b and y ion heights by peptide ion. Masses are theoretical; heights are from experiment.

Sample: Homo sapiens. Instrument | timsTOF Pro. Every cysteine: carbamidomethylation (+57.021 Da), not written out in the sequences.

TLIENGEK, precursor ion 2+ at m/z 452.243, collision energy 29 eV
x = 447.220; intensity = 54; annotation = y4
x = 576.262; intensity = 100; annotation = y5
x = 628.330; intensity = 56; annotation = b6
x = 689.346; intensity = 72; annotation = y6
x = 802.430; intensity = 28; annotation = y7

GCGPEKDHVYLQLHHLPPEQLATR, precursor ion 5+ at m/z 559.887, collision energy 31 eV
x = 347.204; intensity = 100; annotation = y3
x = 460.288; intensity = 88; annotation = y4
x = 490.716; intensity = 53; annotation = b9++
x = 588.346; intensity = 53; annotation = y5
x = 717.389; intensity = 50; annotation = y6
x = 817.891; intensity = 70; annotation = b14++
x = 886.420; intensity = 50; annotation = b15++

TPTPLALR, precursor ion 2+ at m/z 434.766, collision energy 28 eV
x = 288.203; intensity = 54; annotation = y2
x = 359.240; intensity = 33; annotation = y3
x = 472.324; intensity = 28; annotation = y4
x = 569.377; intensity = 100; annotation = y5
x = 670.425; intensity = 69; annotation = y6
x = 767.477; intensity = 36; annotation = y7

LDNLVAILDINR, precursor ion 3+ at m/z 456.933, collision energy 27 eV
x = 289.162; intensity = 37; annotation = y2
x = 343.161; intensity = 71; annotation = b3
x = 402.246; intensity = 31; annotation = y3
x = 456.245; intensity = 38; annotation = b4
x = 517.273; intensity = 44; annotation = y4
x = 555.314; intensity = 57; annotation = b5
x = 626.351; intensity = 58; annotation = b6
x = 630.357; intensity = 100; annotation = y5
x = 739.435; intensity = 45; annotation = b7
x = 743.441; intensity = 34; annotation = y6
x = 814.478; intensity = 61; annotation = y7
x = 913.547; intensity = 33; annotation = y8

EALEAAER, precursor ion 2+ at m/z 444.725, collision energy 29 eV
x = 201.087; intensity = 100; annotation = b2
x = 443.214; intensity = 45; annotation = b4
x = 446.236; intensity = 97; annotation = y4
x = 514.251; intensity = 88; annotation = b5
x = 575.278; intensity = 89; annotation = y5
x = 585.288; intensity = 65; annotation = b6
x = 759.400; intensity = 68; annotation = y7

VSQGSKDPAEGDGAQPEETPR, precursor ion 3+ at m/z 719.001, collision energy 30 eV
x = 272.172; intensity = 14; annotation = y2
x = 364.682; intensity = 23; annotation = y6++
x = 372.188; intensity = 17; annotation = b4
x = 373.219; intensity = 3; annotation = y3
x = 428.712; intensity = 11; annotation = y7++
x = 492.741; intensity = 11; annotation = y9++
x = 500.241; intensity = 15; annotation = b10++
x = 502.262; intensity = 14; annotation = y4
x = 550.254; intensity = 18; annotation = y10++
x = 578.765; intensity = 20; annotation = y11++
x = 586.265; intensity = 39; annotation = b12++
x = 587.315; intensity = 10; annotation = b6
x = 614.776; intensity = 26; annotation = b13++
x = 631.305; intensity = 9; annotation = y5
x = 643.286; intensity = 18; annotation = y12++
x = 650.294; intensity = 19; annotation = b14++
x = 702.342; intensity = 7; annotation = b7
x = 714.323; intensity = 29; annotation = b15++
x = 728.357; intensity = 100; annotation = y6
x = 784.845; intensity = 15; annotation = y15++
x = 799.394; intensity = 10; annotation = b8
x = 827.371; intensity = 16; annotation = b17++
x = 856.416; intensity = 16; annotation = y7
x = 870.432; intensity = 37; annotation = b9
x = 892.408; intensity = 15; annotation = y17++
x = 920.919; intensity = 28; annotation = y18++
x = 927.453; intensity = 25; annotation = y8
x = 942.416; intensity = 9; annotation = b19++
x = 984.474; intensity = 2; annotation = y9
x = 984.948; intensity = 11; annotation = y19++
x = 999.474; intensity = 13; annotation = b10
x = 1028.464; intensity = 7; annotation = y20++
x = 1056.496; intensity = 12; annotation = b11
x = 1099.501; intensity = 10; annotation = y10
x = 1156.523; intensity = 17; annotation = y11
x = 1171.523; intensity = 8; annotation = b12
x = 1228.544; intensity = 4; annotation = b13
x = 1299.581; intensity = 8; annotation = b14
x = 1427.640; intensity = 14; annotation = b15

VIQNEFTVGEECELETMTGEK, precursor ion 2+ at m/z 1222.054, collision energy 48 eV
x = 341.218; intensity = 100; annotation = b3
x = 455.261; intensity = 87; annotation = b4
x = 584.304; intensity = 96; annotation = b5
x = 731.372; intensity = 50; annotation = b6
x = 795.355; intensity = 76; annotation = y7
x = 931.488; intensity = 57; annotation = b8
x = 1117.552; intensity = 55; annotation = b10
x = 1326.555; intensity = 41; annotation = y11
x = 1512.619; intensity = 48; annotation = y13

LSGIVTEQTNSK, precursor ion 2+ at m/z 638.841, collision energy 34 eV
x = 258.145; intensity = 52; annotation = b3
x = 348.188; intensity = 100; annotation = y3
x = 371.229; intensity = 60; annotation = b4
x = 449.235; intensity = 45; annotation = y4
x = 577.294; intensity = 37; annotation = y5
x = 706.337; intensity = 42; annotation = y6
x = 807.384; intensity = 69; annotation = y7
x = 906.453; intensity = 87; annotation = y8
x = 1019.537; intensity = 41; annotation = y9
x = 1043.537; intensity = 37; annotation = b10
x = 1076.558; intensity = 13; annotation = y10
x = 1163.590; intensity = 30; annotation = y11

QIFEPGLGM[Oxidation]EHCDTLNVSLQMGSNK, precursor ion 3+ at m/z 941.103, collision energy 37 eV
x = 242.150; intensity = 70; annotation = b2
x = 389.218; intensity = 73; annotation = b3
x = 432.716; intensity = 100; annotation = y8++
x = 518.261; intensity = 42; annotation = b4
x = 536.250; intensity = 46; annotation = y5
x = 615.314; intensity = 59; annotation = b5
x = 664.308; intensity = 42; annotation = y6
x = 672.335; intensity = 69; annotation = b6
x = 777.392; intensity = 59; annotation = y7
x = 864.424; intensity = 44; annotation = y8
x = 963.493; intensity = 44; annotation = y9
x = 979.443; intensity = 61; annotation = b17++
x = 1022.959; intensity = 40; annotation = b18++
x = 1077.536; intensity = 73; annotation = y10
x = 1103.998; intensity = 89; annotation = y20++
x = 1152.525; intensity = 73; annotation = y21++
x = 1290.580; intensity = 52; annotation = y23++

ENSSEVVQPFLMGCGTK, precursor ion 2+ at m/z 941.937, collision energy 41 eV
x = 418.157; intensity = 79; annotation = b4
x = 465.213; intensity = 49; annotation = y4
x = 522.234; intensity = 54; annotation = y5
x = 547.199; intensity = 81; annotation = b5
x = 646.268; intensity = 58; annotation = b6
x = 653.275; intensity = 51; annotation = y6
x = 745.336; intensity = 48; annotation = b7
x = 766.359; intensity = 41; annotation = y7
x = 873.395; intensity = 97; annotation = b8
x = 1010.480; intensity = 100; annotation = y9
x = 1138.538; intensity = 34; annotation = y10
x = 1237.607; intensity = 72; annotation = y11